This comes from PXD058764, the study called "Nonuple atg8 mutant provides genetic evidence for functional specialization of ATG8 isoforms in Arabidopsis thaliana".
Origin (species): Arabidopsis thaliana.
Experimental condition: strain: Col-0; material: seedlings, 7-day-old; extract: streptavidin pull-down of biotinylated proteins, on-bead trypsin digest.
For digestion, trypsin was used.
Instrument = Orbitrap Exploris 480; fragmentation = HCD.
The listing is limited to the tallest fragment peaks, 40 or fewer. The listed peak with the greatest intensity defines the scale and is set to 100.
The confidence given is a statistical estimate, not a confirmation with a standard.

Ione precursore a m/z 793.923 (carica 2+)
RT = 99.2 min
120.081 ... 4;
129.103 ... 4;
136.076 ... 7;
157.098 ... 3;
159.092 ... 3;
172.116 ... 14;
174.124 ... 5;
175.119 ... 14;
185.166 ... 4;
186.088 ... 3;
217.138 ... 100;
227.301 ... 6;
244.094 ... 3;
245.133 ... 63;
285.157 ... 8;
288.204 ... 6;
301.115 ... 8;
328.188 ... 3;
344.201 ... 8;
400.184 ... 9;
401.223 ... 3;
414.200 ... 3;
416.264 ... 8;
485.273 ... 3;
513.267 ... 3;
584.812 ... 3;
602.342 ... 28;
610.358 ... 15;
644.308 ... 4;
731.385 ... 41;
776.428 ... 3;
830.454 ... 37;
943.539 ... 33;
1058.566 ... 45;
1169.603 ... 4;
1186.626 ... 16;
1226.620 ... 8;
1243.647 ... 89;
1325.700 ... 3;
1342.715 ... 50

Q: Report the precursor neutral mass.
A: 1585.831 Da, which is the difference m/z − 1.00728 multiplied by 2.

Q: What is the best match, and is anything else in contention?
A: MIVGQDLVEWQIR 0.99

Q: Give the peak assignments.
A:
a2	217.138
y10	1243.647
b2	245.133
y11	1342.715
y8	1058.566
y5	731.385
y6	830.454
y7	943.539
y4	602.342
y9	1186.626
y1	175.119
int VGQD	400.184
int GQD	301.115
y3	416.264
int VGQ	285.157
y10-NH3	1226.620
b3	344.201
y2	288.204
y9-NH3	1169.603
b6	644.308
int VG-CO	129.103
int VG	157.098
int GQ	186.088
int QD	244.094
Imm-W	159.092
y11-NH3	1325.700
y9-H2O^2+	584.812
int DLV	328.188
b4	401.223
int GQDL	414.200